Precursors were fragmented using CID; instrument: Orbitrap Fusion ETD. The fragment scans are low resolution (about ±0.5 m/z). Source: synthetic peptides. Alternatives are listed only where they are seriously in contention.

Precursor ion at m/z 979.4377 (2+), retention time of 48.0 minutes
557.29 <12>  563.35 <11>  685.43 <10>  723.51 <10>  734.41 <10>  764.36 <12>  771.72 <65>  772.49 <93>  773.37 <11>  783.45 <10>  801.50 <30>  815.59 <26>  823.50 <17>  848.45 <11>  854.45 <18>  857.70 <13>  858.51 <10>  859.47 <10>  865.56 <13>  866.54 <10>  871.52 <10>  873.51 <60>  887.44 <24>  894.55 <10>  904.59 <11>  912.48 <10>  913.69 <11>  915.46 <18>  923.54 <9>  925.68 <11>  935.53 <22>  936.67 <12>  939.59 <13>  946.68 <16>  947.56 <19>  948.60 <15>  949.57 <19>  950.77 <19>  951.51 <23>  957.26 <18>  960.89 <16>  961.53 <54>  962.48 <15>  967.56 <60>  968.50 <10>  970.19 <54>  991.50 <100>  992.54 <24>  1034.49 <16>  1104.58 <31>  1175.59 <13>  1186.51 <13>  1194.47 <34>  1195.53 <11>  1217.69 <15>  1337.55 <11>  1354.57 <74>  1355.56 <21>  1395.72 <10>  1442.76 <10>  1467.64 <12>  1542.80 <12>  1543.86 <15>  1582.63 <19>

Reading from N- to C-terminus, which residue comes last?
That is lysine (K).

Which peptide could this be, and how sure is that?
LVYDIC[Carbamidomethyl]C[Carbamidomethyl]FDSFEYVK
How sure: secure
Other possibilities: none

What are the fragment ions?
685.43 y5; 734.41 y11^2; 764.36 b6; 772.49 y6; 773.37 y6 M+1; 873.51 y13^2; 887.44 y7; 970.19 precursor-H2O^2; 1034.49 y8; 1186.51 b9; 1194.47 y9; 1195.53 y9 M+1; 1337.55 y10-NH3; 1354.57 y10; 1355.56 y10 M+1; 1467.64 y11; 1582.63 y12